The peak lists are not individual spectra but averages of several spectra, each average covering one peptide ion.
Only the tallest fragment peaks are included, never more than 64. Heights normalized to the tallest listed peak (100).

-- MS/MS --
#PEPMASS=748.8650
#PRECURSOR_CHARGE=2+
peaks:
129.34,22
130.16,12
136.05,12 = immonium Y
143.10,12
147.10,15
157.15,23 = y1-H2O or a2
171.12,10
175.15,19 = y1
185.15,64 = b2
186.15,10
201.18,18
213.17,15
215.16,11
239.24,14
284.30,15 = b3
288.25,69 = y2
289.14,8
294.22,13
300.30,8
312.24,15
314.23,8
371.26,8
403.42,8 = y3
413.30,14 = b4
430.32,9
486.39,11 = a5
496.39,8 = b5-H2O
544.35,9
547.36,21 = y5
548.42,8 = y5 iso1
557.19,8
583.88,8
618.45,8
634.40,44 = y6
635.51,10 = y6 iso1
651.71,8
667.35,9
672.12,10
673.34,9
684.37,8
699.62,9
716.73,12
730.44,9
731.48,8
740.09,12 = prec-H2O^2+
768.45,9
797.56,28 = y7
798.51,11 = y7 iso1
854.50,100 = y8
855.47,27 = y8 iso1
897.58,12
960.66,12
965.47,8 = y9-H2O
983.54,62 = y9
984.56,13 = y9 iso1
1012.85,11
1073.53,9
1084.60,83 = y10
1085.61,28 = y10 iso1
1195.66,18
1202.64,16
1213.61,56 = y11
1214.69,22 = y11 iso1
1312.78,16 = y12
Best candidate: LAVETEGYSGSDLR (prob. 0.99)
Modified residues: none; Elemental formula: C63H101N17O25; Calculated monoisotopic mass: 1495.7155 Da; Intensity explained: 66%; Backbone bonds with an ion: 11 of 13; Order taken from the database: L1-A2, G10-S11

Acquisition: The sample was taken from Zea mays. The experiment used HCD for fragmentation. Expect fragment mass errors of up to 0.5 m/z.